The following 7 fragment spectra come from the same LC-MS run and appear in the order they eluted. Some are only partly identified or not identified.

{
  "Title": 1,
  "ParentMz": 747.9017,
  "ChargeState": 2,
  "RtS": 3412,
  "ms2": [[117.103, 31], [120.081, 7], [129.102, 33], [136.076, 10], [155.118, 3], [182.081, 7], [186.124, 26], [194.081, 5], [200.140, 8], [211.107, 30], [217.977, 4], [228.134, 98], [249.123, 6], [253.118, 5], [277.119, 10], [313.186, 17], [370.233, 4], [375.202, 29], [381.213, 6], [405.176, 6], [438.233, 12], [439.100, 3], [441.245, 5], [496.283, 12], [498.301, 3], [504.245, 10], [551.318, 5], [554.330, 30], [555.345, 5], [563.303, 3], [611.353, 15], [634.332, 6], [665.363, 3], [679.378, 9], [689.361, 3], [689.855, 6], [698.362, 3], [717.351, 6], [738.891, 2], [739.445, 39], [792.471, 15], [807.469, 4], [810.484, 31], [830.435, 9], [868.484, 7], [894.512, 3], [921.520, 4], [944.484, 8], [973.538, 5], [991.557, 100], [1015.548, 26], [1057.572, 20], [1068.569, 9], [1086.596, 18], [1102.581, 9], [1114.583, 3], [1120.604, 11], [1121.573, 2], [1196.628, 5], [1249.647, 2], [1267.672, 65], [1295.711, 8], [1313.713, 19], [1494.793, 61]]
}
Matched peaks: 120.08 immonium F, 136.08 immonium Y, 182.08 y1, 186.12 internal KG, 200.14 a2, 211.11 b2-17, 228.13 b2, 249.12 internal FE-28, 253.12 y2, 277.12 internal FE, 313.19 internal PSK, 375.20 b3, 381.21 y3, 405.18 internal QFE, 438.23 y4, 441.25 internal PSKGA, 496.28 y10(2+), 504.25 b4, 551.32 y5, 554.33 internal PSKGAI, 634.33 y12(2+), 679.38 y7, 689.36 y13-18(2+), 689.86 y13-17(2+), 698.36 y13(2+), 738.89 precursor-18(2+), 807.47 y8, 894.51 y9, 944.48 b9, 973.54 y10-18, 991.56 y10, 1057.57 b10, 1086.60 a11, 1102.58 y11-18, 1114.58 b11, 1120.60 y11, 1249.65 y12-18, 1267.67 y12, 1295.71 b13-18, 1313.71 b13, 1494.79 precursor
Assignment: VQFEPSKGAIGKAY
Certainty: confident, 99%
Taxon: Homo sapiens | Neutral mass: 1493.789 Da

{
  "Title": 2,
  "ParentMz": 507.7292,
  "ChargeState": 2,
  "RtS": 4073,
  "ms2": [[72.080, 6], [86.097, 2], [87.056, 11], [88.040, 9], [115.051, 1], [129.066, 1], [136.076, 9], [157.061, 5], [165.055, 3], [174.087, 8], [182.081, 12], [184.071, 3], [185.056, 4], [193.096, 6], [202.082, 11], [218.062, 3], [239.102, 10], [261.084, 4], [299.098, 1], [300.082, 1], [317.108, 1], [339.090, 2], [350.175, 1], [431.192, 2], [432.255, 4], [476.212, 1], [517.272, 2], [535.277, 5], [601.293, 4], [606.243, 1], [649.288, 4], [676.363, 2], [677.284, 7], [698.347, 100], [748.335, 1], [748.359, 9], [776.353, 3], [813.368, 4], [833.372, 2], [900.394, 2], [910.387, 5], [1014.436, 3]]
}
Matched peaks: no assignments
Assignment: no reliable match
Neutral mass: 1013.444 Da

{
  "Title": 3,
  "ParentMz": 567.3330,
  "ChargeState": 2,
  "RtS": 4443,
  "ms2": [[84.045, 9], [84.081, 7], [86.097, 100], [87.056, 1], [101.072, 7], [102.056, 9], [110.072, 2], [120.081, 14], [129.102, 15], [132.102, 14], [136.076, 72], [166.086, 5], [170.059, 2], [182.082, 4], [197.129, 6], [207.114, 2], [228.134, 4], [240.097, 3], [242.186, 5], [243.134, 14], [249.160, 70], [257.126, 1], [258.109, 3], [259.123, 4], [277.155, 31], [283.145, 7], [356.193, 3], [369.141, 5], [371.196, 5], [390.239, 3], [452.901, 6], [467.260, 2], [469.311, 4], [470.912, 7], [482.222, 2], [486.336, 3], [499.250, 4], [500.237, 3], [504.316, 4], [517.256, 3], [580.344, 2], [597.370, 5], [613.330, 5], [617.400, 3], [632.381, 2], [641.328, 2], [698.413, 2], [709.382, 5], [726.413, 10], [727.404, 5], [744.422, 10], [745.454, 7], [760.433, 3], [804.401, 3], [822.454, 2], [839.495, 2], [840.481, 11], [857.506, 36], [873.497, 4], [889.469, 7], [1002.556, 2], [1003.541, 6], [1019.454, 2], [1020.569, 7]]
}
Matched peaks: 84.05 immonium E-18, 84.08 immonium K-17, 86.10 immonium L/I, 101.07 immonium Q, 102.06 immonium E, 132.10 y1, 136.08 immonium Y, 228.13 internal VQ, 240.10 internal QE-18, 242.19 internal LK, 243.13 y2-18, 249.16 a2, 257.13 internal QQ, 258.11 internal QE, 277.16 b2, 356.19 internal VQQ, 371.20 y3-18, 390.24 b3, 469.31 internal LKVQ, 499.25 y4-18, 500.24 y4-17, 504.32 internal YLKV, 517.26 y4, 617.40 b5, 726.41 y6-18, 727.40 y6-17, 744.42 y6, 745.45 b6, 839.50 y7-18, 840.48 y7-17, 857.51 y7, 1002.56 b8, 1003.54 y8-17, 1020.57 y8
Assignment: IYLKVQQEL
Certainty: probable, 95%
Taxon: Homo sapiens | Neutral mass: 1132.651 Da

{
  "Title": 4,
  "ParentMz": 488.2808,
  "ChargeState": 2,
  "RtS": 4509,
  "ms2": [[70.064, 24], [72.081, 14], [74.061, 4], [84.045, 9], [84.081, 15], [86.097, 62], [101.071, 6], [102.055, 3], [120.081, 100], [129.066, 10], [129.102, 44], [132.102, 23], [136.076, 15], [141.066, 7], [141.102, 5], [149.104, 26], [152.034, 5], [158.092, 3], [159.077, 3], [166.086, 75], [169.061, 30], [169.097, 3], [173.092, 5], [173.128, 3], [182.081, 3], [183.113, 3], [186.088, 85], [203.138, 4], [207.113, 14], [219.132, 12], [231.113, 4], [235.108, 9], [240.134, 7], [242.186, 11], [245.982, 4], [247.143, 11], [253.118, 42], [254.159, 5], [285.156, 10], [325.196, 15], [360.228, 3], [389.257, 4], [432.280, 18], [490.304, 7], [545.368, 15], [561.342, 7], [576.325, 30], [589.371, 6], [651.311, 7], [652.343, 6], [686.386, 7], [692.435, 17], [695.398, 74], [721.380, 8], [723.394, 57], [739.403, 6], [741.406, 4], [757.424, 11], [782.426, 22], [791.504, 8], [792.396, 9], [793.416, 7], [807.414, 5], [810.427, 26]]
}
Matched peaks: no assignments
Assignment: unassigned
Neutral mass: 974.547 Da
A peptide near this m/z would explain some peaks: GQVFLKTAL, 2+, precursor 488.80. Ions: 132.10 y1, 186.09 b2, 203.14 y2, 285.16 b3, 432.28 y4, 545.37 y5, 692.44 y6, 791.50 y7

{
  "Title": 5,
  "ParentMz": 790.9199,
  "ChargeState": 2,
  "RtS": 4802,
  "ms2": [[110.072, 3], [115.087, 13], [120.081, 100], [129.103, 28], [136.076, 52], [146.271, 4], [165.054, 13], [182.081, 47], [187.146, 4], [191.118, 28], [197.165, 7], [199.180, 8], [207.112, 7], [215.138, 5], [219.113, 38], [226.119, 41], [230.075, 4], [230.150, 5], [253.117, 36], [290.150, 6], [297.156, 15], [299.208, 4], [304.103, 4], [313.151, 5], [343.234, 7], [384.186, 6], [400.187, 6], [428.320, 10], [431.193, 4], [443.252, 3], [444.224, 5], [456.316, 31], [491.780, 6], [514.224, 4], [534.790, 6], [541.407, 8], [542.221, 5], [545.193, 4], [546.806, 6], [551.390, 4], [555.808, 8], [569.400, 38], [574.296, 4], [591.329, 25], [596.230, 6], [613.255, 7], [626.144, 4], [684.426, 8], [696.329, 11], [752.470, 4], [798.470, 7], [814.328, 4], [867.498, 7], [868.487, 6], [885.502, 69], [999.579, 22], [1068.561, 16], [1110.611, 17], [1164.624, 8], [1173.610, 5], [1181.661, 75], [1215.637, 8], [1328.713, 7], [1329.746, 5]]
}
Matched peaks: 120.08 immonium F, 136.08 immonium Y, 182.08 y1, 191.12 internal AF-28, 215.14 internal TI, 219.11 internal AF, 226.12 internal PQ, 230.08 internal DN, 230.15 b2, 253.12 y2, 290.15 internal AFA, 297.16 internal PQA, 313.15 internal SPQ, 343.23 b3, 384.19 internal SPQA, 400.19 y3, 428.32 a4, 443.25 b8(2+), 444.22 internal PQAF, 456.32 b4, 491.78 b9(2+), 541.41 a5, 546.81 b10-18(2+), 551.39 b5-18, 555.81 b10(2+), 569.40 b5, 591.33 b11(2+), 684.43 b6, 696.33 y6, 798.47 b7, 867.50 b8-18, 885.50 b8, 1110.61 b10, 1164.62 b11-17, 1181.66 b11, 1328.71 b12
Assignment: KTIIIDNSPQAFAY
Certainty: confident, 99%
Taxon: Homo sapiens | Neutral mass: 1579.825 Da

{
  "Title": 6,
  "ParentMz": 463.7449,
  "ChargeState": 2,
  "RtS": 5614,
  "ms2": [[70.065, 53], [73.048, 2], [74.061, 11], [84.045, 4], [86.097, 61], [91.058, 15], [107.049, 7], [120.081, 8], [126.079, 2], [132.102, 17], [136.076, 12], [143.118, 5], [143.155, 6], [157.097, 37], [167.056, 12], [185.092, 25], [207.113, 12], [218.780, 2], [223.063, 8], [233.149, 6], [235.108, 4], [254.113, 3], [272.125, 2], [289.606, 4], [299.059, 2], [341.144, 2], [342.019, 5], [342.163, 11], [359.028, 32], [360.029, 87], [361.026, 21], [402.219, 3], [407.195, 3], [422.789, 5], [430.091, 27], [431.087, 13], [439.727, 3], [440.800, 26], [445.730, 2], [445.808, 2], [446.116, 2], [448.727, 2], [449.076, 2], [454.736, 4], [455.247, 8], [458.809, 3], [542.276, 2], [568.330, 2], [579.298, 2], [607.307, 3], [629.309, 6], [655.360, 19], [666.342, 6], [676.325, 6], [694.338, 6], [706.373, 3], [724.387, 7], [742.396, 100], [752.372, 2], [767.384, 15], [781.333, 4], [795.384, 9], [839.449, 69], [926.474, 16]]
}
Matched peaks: 70.07 immonium P, 84.05 immonium E-18, 86.10 immonium L/I, 157.10 a2, 185.09 b2, 254.11 b3-18, 272.13 b3, 454.74 precursor-18(2+), 542.28 y5, 655.36 y6, 706.37 b7-18, 724.39 b7, 742.40 y7, 839.45 y8
Assignment: SPSLPLESP
Certainty: possible, 50%
Other contenders: SPEPSPVTL (unlikely, 5%)
Neutral mass: 925.475 Da

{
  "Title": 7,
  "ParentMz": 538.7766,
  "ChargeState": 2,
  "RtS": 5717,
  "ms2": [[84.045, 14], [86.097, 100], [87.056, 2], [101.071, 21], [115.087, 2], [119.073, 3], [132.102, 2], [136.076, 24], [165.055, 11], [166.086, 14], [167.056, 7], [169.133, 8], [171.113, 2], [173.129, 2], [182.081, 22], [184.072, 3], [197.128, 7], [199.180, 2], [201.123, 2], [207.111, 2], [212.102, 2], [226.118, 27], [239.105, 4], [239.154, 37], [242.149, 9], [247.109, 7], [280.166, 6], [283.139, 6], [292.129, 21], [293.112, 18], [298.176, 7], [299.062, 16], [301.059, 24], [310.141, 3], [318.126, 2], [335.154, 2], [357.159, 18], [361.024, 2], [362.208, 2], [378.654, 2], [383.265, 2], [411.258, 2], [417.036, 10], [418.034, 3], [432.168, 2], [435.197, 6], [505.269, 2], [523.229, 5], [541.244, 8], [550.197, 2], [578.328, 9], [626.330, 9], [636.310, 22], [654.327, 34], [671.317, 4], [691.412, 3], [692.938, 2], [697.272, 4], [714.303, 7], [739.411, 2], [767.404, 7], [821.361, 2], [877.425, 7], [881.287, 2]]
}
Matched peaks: 84.05 immonium Q-17, 86.10 immonium L/I, 101.07 immonium Q, 136.08 immonium Y, 173.13 internal SL-28, 182.08 y1, 201.12 internal SL, 226.12 b2, 242.15 internal LQ, 280.17 internal PSL-18, 292.13 y2-18, 293.11 y2-17, 298.18 internal PSL, 310.14 y2, 357.16 b3, 411.26 internal PSLL, 523.23 b5-18, 541.24 b5, 626.33 a6, 654.33 b6, 739.41 a7, 767.40 b7
Assignment: PQMPSLLQY
Certainty: probable, 95%
Taxon: Homo sapiens | Neutral mass: 1075.539 Da

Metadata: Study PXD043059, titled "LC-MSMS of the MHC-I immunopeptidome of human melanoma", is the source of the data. Taxon: Homo sapiens. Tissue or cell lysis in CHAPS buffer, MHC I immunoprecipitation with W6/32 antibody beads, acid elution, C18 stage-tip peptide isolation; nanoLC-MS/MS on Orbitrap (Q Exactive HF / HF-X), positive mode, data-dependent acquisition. These are peptides measured without any protease digest.